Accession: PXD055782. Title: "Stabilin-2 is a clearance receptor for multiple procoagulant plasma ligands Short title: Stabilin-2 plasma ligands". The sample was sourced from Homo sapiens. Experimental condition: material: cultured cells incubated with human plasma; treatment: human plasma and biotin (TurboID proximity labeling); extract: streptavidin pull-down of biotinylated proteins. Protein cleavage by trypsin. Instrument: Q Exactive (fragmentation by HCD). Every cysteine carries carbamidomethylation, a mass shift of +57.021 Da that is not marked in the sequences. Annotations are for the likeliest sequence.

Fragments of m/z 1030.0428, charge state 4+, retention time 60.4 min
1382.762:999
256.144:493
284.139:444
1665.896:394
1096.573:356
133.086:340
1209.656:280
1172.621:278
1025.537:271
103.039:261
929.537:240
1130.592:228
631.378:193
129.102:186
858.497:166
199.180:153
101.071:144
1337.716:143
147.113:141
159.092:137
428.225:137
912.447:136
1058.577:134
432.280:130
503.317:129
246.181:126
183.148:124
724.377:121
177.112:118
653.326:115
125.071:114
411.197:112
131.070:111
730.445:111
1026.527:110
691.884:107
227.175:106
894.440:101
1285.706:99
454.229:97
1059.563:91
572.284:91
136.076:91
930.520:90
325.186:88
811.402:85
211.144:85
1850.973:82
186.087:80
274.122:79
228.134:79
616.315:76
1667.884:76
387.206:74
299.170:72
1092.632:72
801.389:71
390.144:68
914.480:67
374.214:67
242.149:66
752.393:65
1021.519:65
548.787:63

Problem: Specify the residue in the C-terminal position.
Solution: Lysine, K.

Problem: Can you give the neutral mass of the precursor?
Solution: 4116.142 Da, calculated as (m/z − 1.00728) × 4.

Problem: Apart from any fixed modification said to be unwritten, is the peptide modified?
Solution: Modifications to report: none.

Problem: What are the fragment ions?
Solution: y1 147.113 | y2 246.181 | y4 432.280 | y5 503.317 | y6 631.378 | y7 730.445 | y8 858.497 | y9 929.537 | y10 1058.577 | y11 1172.621 | y12 1285.706 | y13 1382.762 | y13^2+ 691.884 | y15 1665.896 | y17 1850.973 | b5 428.225 | b7 653.326 | b8 724.377 | b9 811.402 | b10 912.447 | b11 1025.537 | b12 1096.573 | b12^2+ 548.787 | b13 1209.656 | b14 1337.716 | y1-18 129.102 | b5-17 411.197 | b10-18 894.440 | internal PL-28 183.148 | internal GQ 186.087 | internal LL-28 199.180 | internal PL 211.144 | internal LL 227.175 | internal NI 228.134 | internal LQ 242.149 | internal PW-28 256.144 | internal CL 274.122 | internal PW 284.139 | internal LGQ 299.170 | internal PLN 325.186 | internal CLL 387.206 | internal TQC 390.144 | internal PLNE 454.229 | Imm-Q 101.071 | Imm-W 159.092

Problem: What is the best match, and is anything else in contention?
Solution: KGAGNPQASTLALQSNITQCLLGQPWPLNEAQVQASVVK - very high, 99%

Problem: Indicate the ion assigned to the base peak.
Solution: m/z 1382.762 is y13: the last 13 residues (PLNEAQVQASVVK), charge 1+.